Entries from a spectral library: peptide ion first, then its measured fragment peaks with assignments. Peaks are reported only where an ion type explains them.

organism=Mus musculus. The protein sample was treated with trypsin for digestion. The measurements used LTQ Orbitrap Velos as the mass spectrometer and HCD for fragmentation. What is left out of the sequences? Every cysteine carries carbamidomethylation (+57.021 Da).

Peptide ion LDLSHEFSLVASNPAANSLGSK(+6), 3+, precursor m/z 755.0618
• '120.081': 25 imm(F)
• '135.123': 7 y1-H2O
• '141.102': 5 internal-PA-CO
• '153.133': 5 y1
• '169.097': 7 internal-PA
• '186.087': 25 internal-AN
• '202.082': 5 internal-SN
• '257.124': 6 internal-AAN
• '297.185': 13 y3
• '410.270': 6 y4
• '425.741': 46 y9^2+
• '497.303': 16 y5
• '611.339': 7 y6
• '682.384': 32 y7
• '695.333': 20 b6
• '753.419': 24 y8
• '842.401': 12 b7
• '850.471': 100 y9
• '911.426': 29 b8-H2O
• '929.436': 18 b8
• '1024.504': 32 b9-H2O
• '1042.520': 38 b9
• '1051.546': 6 y11
• '1122.577': 6 y12
• '1141.585': 17 b10
Confidence: 99%

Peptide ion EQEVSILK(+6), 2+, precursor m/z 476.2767
• '102.055': 36 a1
• '135.123': 44 y1-H2O
• '136.107': 36 y1-NH3
• '153.133': 70 y1
• '240.098': 100 b2-H2O
• '241.082': 18 b2-NH3
• '248.206': 13 y2-H2O
• '266.217': 83 y2
• '298.141': 11 internal-EVS-H2O
• '316.151': 12 internal-EVS
• '369.141': 34 b3-H2O
• '379.301': 18 y3
• '429.234': 9 internal-EVSI
• '466.333': 100 y4
• '565.403': 36 y5
• '676.435': 15 y6-H2O
• '694.443': 51 y6
• '805.479': 12 y7-NH3
Confidence: 99%